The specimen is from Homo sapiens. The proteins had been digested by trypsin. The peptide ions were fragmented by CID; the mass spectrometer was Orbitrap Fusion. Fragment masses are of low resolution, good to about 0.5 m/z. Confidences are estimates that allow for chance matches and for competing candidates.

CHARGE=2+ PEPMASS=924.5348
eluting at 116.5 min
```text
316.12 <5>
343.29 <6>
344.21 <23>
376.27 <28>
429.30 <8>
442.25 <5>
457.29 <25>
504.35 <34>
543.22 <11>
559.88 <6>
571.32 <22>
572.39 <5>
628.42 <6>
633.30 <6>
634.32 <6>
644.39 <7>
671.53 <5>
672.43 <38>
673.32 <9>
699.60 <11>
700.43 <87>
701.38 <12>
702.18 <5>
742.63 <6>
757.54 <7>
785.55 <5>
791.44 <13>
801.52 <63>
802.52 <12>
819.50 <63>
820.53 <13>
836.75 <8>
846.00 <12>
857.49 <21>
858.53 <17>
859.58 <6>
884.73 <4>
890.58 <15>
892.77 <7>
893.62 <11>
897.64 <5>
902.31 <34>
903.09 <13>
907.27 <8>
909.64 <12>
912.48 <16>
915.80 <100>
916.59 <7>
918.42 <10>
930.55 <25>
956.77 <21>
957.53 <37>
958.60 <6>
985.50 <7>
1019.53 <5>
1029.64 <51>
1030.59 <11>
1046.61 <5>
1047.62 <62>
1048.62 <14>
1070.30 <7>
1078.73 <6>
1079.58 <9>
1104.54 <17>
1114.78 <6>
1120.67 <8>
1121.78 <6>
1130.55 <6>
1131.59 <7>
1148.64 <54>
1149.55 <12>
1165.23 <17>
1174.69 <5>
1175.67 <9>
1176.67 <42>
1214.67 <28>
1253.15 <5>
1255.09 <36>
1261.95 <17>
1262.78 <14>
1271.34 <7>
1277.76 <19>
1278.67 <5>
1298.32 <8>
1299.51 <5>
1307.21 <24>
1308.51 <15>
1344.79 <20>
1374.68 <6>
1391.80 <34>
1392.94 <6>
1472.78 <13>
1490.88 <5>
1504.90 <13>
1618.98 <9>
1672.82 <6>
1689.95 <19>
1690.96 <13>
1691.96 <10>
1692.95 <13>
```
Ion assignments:
376.27 → y1
504.35 → y2
700.43 → y4
801.52 → y5
930.55 → y6
1029.64 → y7
1176.67 → y8
1277.76 → y9
1391.80 → y10
1504.90 → y11
344.21 → b1
457.29 → b2
571.32 → b3
672.43 → b4
819.50 → b5
918.42 → b6
1047.62 → b7
1148.64 → b8
1344.79 → b10
1472.78 → b11
1374.68 → y10-17
1130.55 → b8-18
1131.59 → b8-17
316.12 → a1
429.30 → a2
543.22 → a3
644.39 → a4
791.44 → a5
890.58 → a6
1019.53 → a7
1120.67 → a8
915.80 → p-18^2
572.39 → b3 13C
673.32 → b4 13C
701.38 → y4 13C
820.53 → b5 13C
1048.62 → b7 13C
1149.55 → b8 13C
1278.67 → y9 13C
1392.94 → y10 13C
Best match: (+229.16)-NINTFVETPVQK(+229.16) [confident]
Mods: a TMT 6/10/11-plex tag on the N-terminus and a TMT 6/10/11-plex tag on K12
Elemental formula: C78[13C]8H140N18[15N]2O24
Calculated monoisotopic mass: 1847.0558 Da
Error: -0.4 ppm
Cleavages seen: 10 of 11
Source protein: Proliferation marker protein Ki-67 (MKI67, P46013)
Location: 2399-2410
Measured neutral mass: 1847.055 Da
Stretches of unproven order: P9-V10